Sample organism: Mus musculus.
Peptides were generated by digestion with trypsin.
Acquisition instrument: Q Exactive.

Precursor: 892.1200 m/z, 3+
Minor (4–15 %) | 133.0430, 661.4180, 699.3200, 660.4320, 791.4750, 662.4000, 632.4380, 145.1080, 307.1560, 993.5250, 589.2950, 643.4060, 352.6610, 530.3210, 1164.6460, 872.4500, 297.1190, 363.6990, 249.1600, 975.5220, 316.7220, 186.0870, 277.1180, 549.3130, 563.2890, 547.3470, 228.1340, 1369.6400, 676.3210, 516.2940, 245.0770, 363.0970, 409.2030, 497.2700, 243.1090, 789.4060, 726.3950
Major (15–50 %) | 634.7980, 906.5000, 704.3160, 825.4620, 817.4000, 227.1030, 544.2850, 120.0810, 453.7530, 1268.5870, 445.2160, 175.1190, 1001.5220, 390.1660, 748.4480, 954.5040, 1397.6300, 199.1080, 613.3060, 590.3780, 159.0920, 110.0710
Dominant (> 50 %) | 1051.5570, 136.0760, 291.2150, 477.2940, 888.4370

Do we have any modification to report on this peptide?
Yes, the peptide bears an iTRAQ 4-plex tag on the N-terminus and carbamidomethylation on C8.

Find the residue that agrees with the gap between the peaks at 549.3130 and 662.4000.
The gap equals 113.0870 and corresponds to leucine or isoleucine (L/I), which has a residue mass of 113.0841.

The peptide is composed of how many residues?
It contains 20 residues.

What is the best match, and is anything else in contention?
[+144.1021]-RVFIMDSC[+57.0215]DELIPEYLNFIR
Conf.: 0.99
Alternative assignments: none

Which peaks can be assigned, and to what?
175.12: y1 +R, 549.31: y4 +NFI, 662.40: y5 +L, 825.46: y6 +Y, 954.50: y7 +E, 1051.56: y8 +P, 1164.65: y9 +I, 547.35: b3 +[+144.1021]-RVF, 660.43: b4 +I, 791.48: b5 +M, 906.50: b6 +D, 453.75: b6^2, 993.53: b7 +S, 497.27: b7^2, 1268.59: b9 +C[+57.0215]D, 634.80: b9^2, 1397.63: b10 +E, 699.32: b10^2, 530.32: b3-NH3, 643.41: b4-NH3, 975.52: b7-H2O, 632.44: a4, 1369.64: a10, 199.11: int. PE-CO, 227.10: int. PE, 228.13: int. LN, 245.08: int. DE, 363.10: int. DSC[+57.0215], 390.17: int. PEY, 120.08: imm. F, 133.04: imm. C(cam), 136.08: imm. Y, 145.11: whole tag

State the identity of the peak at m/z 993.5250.
m/z 993.5250 is due to b7, that is, the first 7 residues (RVFIMDS), charge 1+.